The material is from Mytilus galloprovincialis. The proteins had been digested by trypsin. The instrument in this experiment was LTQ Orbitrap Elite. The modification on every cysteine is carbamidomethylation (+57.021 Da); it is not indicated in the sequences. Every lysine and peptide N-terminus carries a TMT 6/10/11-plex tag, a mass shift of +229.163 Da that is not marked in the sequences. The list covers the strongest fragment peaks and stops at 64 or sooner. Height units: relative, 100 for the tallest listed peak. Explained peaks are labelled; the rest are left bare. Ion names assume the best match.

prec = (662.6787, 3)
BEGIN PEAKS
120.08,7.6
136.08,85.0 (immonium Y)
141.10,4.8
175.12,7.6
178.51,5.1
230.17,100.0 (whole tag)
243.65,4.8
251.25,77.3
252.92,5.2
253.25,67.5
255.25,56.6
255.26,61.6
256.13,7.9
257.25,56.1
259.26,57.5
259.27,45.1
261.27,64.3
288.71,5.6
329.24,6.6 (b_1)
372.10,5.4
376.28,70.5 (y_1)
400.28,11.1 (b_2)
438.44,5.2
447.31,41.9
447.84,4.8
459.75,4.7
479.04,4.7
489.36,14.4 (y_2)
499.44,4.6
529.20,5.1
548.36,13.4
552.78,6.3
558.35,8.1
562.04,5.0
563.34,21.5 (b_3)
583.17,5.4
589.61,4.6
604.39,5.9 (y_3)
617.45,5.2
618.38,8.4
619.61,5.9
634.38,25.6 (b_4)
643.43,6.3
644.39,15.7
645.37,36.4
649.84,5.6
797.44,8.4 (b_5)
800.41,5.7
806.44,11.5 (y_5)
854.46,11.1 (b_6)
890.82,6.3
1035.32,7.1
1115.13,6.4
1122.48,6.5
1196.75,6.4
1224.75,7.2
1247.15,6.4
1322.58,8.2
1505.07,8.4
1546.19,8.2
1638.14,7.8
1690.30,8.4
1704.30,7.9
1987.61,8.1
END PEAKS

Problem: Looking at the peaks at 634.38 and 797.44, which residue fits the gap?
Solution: Peak-to-peak difference 163.06; matches tyrosine (Y), residue mass 163.06.

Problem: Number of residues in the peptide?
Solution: 13 amino acid residues.

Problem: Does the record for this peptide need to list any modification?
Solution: The answer is no.

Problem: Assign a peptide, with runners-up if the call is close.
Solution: VAYAYGYYSDDLK
Confidence: 99%
Other possibilities: -

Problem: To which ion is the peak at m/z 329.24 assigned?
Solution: The signal at m/z 329.24 is annotated b_1: the first residue (V), charge 1+.

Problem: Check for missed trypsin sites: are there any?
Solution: No.

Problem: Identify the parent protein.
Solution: Glutathione S-transferase 3, mitochondrial (MGAL_10B073118, A0A8B6FZP1), residues 98 to 110.

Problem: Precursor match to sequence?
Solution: Against the calculated m/z of 662.6802, the error is -2.3 ppm.